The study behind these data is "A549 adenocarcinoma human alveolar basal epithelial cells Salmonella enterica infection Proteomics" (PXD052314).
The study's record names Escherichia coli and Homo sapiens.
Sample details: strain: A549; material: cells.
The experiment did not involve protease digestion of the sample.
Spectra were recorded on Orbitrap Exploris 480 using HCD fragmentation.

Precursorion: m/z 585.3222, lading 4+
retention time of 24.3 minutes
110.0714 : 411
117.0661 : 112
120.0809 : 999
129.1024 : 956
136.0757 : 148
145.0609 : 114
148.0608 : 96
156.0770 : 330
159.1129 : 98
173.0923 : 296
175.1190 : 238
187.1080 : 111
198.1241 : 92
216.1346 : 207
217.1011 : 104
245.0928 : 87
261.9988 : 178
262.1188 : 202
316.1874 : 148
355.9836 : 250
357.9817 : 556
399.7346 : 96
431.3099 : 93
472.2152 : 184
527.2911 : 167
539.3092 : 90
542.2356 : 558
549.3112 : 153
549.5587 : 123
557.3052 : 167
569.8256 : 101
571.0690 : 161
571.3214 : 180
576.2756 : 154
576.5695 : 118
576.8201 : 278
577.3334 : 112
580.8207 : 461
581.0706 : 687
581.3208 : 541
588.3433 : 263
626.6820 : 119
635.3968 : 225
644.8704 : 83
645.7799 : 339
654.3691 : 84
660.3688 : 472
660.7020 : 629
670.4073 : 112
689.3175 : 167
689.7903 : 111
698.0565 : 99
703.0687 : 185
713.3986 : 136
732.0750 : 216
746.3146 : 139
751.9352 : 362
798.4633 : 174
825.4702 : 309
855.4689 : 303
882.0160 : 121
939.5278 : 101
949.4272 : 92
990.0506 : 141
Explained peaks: 117.0661: a2 | 120.0809: immonium F | 136.0757: immonium Y | 145.0609: b2 | 175.1190: y1 | 399.7346: y6++ | 431.3099: y3 | 549.3112: y17++++ | 549.5587: y17++++ 13C | 571.0690: y18++++ | 571.3214: y18++++ 13C | 580.8207: precursor-H2O++++ | 581.0706: precursor-NH3++++ | 581.3208: precursor-NH3++++ 13C | 588.3433: y13+++ | 626.6820: y14+++ | 635.3968: y5 | 660.3688: y15+++ | 660.7020: y15+++ 13C | 670.4073: y10++ | 703.0687: y16+++ | 732.0750: y17+++ | 751.9352: y11++ | 798.4633: y6 | 825.4702: y12++ | 882.0160: y13++ | 939.5278: y14++ | 990.0506: y15++
Top hit: GSSKTDLFYERKKYGFKKR 0.99
PTMs: none
Chemical formula: C107H168N30O29
Precursor error: +0.1 ppm
Protein: PHD finger-like domain-containing protein 5A (PHF5A, Q7RTV0)
Taxon: Homo sapiens
Neutral mass: 2337.260 Da
Residues whose order the peaks leave open: E10-K13, G15-F16